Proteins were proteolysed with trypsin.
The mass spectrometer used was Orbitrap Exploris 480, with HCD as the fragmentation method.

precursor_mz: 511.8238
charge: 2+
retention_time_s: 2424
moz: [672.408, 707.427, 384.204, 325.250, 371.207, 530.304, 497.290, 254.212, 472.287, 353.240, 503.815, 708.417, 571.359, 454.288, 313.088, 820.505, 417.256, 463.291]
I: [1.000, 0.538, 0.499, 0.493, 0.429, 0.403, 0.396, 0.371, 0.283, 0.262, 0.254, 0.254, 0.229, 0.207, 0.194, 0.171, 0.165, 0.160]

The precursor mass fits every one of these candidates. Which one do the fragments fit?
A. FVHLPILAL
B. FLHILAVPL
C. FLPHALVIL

Answer: A
The b and y ion matches total 4 for A, 0 for B and 0 for C.

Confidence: confident
Peak identities: b3 = 384.204 | b4 = 497.290 | b6 = 707.427 | b7 = 820.505